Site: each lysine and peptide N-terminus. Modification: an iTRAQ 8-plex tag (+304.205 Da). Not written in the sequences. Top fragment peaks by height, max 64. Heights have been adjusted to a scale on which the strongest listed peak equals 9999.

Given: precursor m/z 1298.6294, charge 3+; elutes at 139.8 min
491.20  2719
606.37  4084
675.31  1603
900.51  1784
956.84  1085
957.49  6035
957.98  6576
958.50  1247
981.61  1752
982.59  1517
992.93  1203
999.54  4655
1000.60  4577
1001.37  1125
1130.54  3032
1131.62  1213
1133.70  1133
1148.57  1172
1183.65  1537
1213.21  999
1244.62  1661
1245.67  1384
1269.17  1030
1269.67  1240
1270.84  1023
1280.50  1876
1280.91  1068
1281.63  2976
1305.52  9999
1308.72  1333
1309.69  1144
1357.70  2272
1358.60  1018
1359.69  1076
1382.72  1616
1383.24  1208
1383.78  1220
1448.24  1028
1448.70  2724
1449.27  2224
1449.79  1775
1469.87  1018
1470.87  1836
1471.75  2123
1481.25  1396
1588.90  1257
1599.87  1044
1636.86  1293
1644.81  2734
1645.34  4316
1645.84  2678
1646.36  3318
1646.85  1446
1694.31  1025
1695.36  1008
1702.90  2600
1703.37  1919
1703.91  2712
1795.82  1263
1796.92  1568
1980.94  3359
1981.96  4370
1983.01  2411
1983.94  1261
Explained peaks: 675.31 is y5; 999.54 is y8; 1130.54 is y9; 1244.62 is y10; 1357.70 is y11; 1470.87 is y12; 1599.87 is y13; 1980.94 is y16; 1644.81 is y24 2+; 606.37 is b3; 900.51 is b10 2+; 957.49 is b11 2+; 992.93 is b12 2+; 1269.17 is b16 2+; 1382.72 is b18 2+; 1448.70 is b19 2+; 981.61 is y8-H2O; 1131.62 is y9 M+1; 1245.67 is y10 M+1; 1358.60 is y11 M+1; 1981.96 is y16 M+1
Peptide call: ADN[Deamidated]NFN[Deamidated]KEQQNAFYEILNMPNLNEEQR
Reliability: 25%
Not ruled out: ADN[Deamidated]NFNKEQ[Deamidated]QNAFYEILNMPNLNEEQR [25%]; ADN[Deamidated]NFNKEQQ[Deamidated]NAFYEILNMPNLNEEQR [20%]; ADN[Deamidated]N[Deamidated]FNKEQQNAFYEILNMPNLNEEQR [10%]
Source protein: Immunoglobulin G-binding protein A (spa, P38507)
Location: 154-180
Species: Staphylococcus aureus
Observed mass: 3892.866 Da

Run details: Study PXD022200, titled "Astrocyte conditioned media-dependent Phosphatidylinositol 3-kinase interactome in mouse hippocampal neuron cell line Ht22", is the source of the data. The biological material was derived from Mus musculus. Proteins were proteolysed with trypsin. The measurements used Orbitrap Fusion as the mass spectrometer and CID for fragmentation. Fragments were measured at unit resolution, so match them within 0.5 m/z.